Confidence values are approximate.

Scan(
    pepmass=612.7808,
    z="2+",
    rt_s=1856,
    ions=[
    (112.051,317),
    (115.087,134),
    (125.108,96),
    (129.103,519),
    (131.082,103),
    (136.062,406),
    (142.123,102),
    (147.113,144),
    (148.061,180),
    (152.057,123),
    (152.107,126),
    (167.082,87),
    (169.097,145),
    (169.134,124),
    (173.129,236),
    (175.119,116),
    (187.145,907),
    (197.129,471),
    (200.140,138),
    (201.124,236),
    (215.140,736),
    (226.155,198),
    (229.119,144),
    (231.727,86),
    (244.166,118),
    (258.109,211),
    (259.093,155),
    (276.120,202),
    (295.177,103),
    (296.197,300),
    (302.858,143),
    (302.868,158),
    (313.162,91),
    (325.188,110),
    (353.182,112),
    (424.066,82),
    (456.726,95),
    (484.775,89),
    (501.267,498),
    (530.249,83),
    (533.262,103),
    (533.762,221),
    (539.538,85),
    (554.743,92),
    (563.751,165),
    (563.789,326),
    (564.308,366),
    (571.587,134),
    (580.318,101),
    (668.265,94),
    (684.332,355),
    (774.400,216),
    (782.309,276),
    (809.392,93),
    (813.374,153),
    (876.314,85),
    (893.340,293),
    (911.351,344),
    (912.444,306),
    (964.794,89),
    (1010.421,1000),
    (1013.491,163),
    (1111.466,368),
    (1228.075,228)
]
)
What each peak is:
148.061: y1
173.129: TV-CO internal
187.145: a2
197.129: b2-H2O
201.124: TV internal
215.140: b2
226.155: PK internal
229.119: VE internal
258.109: y2-H2O
259.093: y2-NH3
276.120: y2
296.197: b3-H2O
456.726: y8-H3PO4^2
501.267: y4
530.249: b9-H2O^2
563.789: p-H3PO4^2
668.265: y5
684.332: y6-H3PO4
782.309: y6
813.374: y7-H3PO4
893.340: y7-H2O
911.351: y7
912.444: y8-H3PO4
1010.421: y8
1013.491: y9-H3PO4
1111.466: y9
Likeliest peptide: LTVENS(+79.97)PKQE - near certain, 99%
Molecular formula: C48H82N13O22P
Calculated mass: 1223.5435 Da
Error: +2.9 ppm
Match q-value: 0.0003
Source protein: Density-regulated protein (DENR, O43583)
Position in protein: 68-77
Protein's organism: Homo sapiens
Observed mass: 1223.547 Da
Peptide ends: one end was not made by the enzyme
Order taken from the database: P7-K8

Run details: Taxonomy: Homo sapiens. Recorded for this sample: material: brain tissue, entorhinal cortex; clinical group: Alzheimer's disease (Braak stage III-IV); extract: Fe(III)-IMAC phosphopeptide enrichment. Protein digestion was performed with trypsin. Instrument = Q Exactive HF; fragmentation = HCD.